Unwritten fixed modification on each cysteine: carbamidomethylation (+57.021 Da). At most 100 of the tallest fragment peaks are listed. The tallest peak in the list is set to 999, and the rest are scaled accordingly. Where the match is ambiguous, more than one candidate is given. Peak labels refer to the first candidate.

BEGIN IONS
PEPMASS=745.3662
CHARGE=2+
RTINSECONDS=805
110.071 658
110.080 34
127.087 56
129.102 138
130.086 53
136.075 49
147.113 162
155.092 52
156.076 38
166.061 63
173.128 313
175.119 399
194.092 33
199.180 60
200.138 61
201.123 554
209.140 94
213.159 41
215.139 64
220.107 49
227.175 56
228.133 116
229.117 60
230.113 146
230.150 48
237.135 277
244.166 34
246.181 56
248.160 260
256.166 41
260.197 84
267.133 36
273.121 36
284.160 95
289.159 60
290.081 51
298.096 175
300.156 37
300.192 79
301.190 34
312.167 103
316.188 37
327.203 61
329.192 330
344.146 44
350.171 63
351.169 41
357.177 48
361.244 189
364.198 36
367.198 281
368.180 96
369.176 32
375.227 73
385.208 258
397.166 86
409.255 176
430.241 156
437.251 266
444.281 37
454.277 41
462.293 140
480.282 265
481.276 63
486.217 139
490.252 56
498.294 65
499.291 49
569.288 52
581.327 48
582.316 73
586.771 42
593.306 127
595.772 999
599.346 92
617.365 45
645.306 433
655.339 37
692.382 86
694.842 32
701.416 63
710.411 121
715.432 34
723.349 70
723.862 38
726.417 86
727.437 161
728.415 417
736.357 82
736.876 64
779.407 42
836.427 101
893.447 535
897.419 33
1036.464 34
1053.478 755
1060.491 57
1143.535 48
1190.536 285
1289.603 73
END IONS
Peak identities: y1 +R (175.119), y3 +PG (329.192), y4 +T (430.241), y5 +Y (593.306), y7 +SV (779.407), y8 +G (836.427), y9 +G (893.447), y10 +C (1053.478), y11 +H (1190.536), y11++ (595.772), y12 +V (1289.603), y12++ (645.306), y13++ +V (694.842), b2 +TV (201.123), b3 +V (300.192), b4 +H (437.251), b9 (897.419), b10 +Y (1060.491), y3-NH3 (312.167), y11-H2O++ (586.771), b11-H2O (1143.535), a2 (173.128), a4 (409.255), p-H2O++ (736.357), internal VH-CO (209.140), internal VH (237.135), internal HC (298.096), internal SVY (350.171), internal VHC (397.166), immonium H (110.071), immonium Y (136.075)
Peptide candidates:
1. TVVHCGGSVYTPGR, near certain, 99%
Modifications: only the fixed ones | Molecular formula: C63H100N20O20S | Monoisotopic mass: 1488.7143 Da | Precursor error: +2.3 ppm | Bonds covered: 11 of 13 | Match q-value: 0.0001 | Observed mass: 1488.718 Da | Stretches of unproven order: S8-V9, P12-G13

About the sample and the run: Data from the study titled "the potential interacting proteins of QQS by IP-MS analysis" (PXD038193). Sample organism: Arabidopsis thaliana. Experimental condition: material: anthers; time: flower stage 12-15; genotype: QQS overexpression (35S:QQS-Flag); extract: anti-FLAG immunoprecipitation. The sample was digested using trypsin. The measurements used LTQ as the mass spectrometer and HCD for fragmentation.